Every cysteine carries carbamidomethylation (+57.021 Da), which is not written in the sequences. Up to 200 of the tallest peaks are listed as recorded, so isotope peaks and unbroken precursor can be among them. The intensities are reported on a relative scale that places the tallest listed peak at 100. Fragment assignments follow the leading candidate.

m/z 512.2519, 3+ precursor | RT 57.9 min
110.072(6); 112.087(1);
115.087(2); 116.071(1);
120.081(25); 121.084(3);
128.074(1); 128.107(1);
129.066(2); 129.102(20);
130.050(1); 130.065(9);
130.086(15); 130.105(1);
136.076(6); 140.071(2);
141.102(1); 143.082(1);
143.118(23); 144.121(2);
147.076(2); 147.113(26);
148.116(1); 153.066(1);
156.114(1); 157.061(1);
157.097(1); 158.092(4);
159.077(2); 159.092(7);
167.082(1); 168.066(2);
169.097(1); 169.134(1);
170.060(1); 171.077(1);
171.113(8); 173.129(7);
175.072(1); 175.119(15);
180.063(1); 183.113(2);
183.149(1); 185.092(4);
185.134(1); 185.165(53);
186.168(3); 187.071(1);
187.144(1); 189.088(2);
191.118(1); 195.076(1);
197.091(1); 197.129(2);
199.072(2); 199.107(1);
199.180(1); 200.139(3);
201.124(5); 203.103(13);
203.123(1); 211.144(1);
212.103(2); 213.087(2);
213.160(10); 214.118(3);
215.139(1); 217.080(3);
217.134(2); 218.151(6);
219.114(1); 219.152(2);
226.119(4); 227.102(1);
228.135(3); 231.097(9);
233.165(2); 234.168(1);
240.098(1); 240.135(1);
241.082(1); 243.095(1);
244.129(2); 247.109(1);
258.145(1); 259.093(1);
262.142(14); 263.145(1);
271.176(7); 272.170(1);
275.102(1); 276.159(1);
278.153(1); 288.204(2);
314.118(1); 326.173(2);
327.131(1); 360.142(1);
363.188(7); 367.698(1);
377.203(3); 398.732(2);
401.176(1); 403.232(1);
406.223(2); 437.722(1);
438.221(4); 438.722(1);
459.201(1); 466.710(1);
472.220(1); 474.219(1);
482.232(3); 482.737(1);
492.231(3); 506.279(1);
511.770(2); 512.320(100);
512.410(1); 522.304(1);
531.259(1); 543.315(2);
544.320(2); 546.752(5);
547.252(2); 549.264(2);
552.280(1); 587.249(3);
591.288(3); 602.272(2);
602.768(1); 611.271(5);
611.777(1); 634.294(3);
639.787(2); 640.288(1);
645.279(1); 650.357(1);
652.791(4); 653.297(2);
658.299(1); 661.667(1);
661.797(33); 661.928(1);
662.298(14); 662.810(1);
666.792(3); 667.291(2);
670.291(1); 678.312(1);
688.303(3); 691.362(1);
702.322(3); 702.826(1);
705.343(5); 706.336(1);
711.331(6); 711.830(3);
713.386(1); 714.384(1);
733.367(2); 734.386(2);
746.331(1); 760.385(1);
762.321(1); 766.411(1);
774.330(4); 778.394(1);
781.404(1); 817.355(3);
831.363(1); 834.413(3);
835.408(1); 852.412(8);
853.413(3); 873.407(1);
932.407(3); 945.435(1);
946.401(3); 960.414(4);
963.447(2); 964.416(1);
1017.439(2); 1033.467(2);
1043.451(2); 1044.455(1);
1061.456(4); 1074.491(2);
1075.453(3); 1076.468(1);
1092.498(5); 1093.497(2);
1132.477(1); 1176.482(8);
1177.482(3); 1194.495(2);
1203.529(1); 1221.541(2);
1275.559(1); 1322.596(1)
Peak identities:
147.113 → y1
262.142 → y2
363.188 → y3
549.264 → y4
678.312 → y5
834.413 → y6
963.447 → y7
482.232 → y7^2+
1092.498 → y8
546.752 → y8^2+
1221.541 → y9
611.271 → y9^2+
1322.596 → y10
661.797 → y10^2+
711.331 → y11^2+
213.160 → b2
129.102 → y1-H2O
130.086 → y1-NH3
244.129 → y2-H2O
531.259 → y4-H2O
945.435 → y7-H2O
1074.491 → y8-H2O
1203.529 → y9-H2O
602.272 → y9-H2O^2+
652.791 → y10-H2O^2+
702.322 → y11-H2O^2+
185.165 → a2
173.129 → int VT-CO
183.113 → int VT-H2O
189.088 → int TD-CO
199.072 → int TD-H2O
201.124 → int VT
203.103 → int TE-CO
213.087 → int TE-H2O
217.080 → int TD
231.097 → int TE
241.082 → int EE-H2O
259.093 → int EE
360.142 → int TEE
112.087 → immonium R-NH3
159.092 → immonium W
148.116 → y1 isotope
186.168 → a2 isotope
263.145 → y2 isotope
482.737 → y7^2+ isotope
547.252 → y8^2+ isotope
602.768 → y9-H2O^2+ isotope
611.777 → y9^2+ isotope
653.297 → y10-H2O^2+ isotope
662.298 → y10^2+ isotope
702.826 → y11-H2O^2+ isotope
711.830 → y11^2+ isotope
1093.497 → y8 isotope
Candidate: LVTEEEREWTDK 0.99
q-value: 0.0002
Protein match: Dynein heavy chain, cytoplasmic (dhc-1, Q19020)
Organism: Caenorhabditis elegans
Order taken from the database: none

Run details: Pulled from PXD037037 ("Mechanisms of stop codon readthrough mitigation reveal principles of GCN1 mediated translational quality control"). Species in the dataset: Caenorhabditis elegans and Homo sapiens. Cleavage enzyme: trypsin. MS2 spectra: HCD, acquired on Q Exactive HF.